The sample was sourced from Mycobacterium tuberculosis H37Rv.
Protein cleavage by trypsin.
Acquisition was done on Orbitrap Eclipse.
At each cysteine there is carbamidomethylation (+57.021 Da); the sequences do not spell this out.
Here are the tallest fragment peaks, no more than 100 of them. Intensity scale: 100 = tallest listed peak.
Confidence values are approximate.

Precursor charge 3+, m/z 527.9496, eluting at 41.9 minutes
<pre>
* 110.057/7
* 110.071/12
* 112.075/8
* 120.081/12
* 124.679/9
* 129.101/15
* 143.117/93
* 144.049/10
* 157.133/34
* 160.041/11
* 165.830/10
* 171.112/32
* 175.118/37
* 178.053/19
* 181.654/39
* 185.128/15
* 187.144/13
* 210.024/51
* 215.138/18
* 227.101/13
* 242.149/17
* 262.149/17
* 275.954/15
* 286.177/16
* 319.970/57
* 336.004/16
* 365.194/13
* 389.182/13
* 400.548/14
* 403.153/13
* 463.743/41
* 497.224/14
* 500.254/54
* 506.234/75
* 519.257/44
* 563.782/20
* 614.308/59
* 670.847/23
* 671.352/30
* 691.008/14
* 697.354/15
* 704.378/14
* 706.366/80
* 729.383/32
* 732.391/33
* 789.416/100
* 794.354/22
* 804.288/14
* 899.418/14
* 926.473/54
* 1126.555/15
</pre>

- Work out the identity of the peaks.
  y1+ +R	175.118
y7+	732.391
y8+ +G	789.416
y9+ +H	926.473
y9++	463.743
y11+ +AE	1126.555
y11++	563.782
y12++ +T	614.308
y13++ +I	670.847
y14++ +A	706.366
b2+ +AV	171.112
b3+ +A	242.149
y10-H2O++	519.257
y14-H2O++	697.354
a2+	143.117
internal AI-CO	157.133
internal AI	185.128
internal IT-CO	187.144
internal IT	215.138
internal AIT	286.177
imm. H	110.071
y13++ M+1	671.352

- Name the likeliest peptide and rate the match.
  1. AVAITAEHGGTVTAQR	confident, 99%

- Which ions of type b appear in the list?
  b2 and b3.

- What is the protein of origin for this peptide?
  Possible alkyldihydroxyacetonephosphate synthase AgpS (Alkyl-DHAP synthase) (Alkylglycerone-phosphate synthase) (agpS, O05784), residues 342 to 357.

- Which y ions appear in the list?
  y1, y7, y8, y9, y11, y12, y13 and y14.